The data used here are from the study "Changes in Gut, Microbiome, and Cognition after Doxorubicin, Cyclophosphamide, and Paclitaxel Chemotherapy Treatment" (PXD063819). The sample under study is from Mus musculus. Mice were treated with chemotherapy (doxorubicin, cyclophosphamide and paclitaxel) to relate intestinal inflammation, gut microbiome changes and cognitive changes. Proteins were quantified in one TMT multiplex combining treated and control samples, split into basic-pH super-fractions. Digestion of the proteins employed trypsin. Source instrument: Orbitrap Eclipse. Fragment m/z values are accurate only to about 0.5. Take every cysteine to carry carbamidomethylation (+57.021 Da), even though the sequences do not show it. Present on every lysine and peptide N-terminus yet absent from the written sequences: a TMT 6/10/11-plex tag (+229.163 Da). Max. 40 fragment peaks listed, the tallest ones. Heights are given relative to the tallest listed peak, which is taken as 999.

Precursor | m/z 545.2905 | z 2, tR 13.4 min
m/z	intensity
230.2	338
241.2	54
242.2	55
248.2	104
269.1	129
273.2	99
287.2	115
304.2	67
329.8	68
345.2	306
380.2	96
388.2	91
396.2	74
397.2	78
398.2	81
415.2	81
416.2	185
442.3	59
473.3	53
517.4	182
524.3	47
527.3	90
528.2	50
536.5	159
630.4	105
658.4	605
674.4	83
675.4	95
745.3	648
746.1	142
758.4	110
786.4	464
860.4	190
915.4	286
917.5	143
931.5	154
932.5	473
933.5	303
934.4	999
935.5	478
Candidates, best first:
1) DAELQER [0.99]
PTMs: only the fixed ones
Share of listed intensity explained: 47%
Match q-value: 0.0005
Neutral mass: 1088.566 Da
Peak annotations: 745.3 -> y6 | 658.4 -> b4 | 786.4 -> b5 | 345.2 -> b1 | 915.4 -> b6 | 416.2 -> b2 | 517.4 -> a3 | 536.5 -> p-H2O++ | 287.2 -> y2-NH3 | 758.4 -> a5 | 630.4 -> a4 | 273.2 -> y4++ | 388.2 -> a2 | 527.3 -> b3-H2O or y4-H2O | 674.4 -> y5 | 415.2 -> y3-NH3 | 398.2 -> b2-H2O | 304.2 -> y2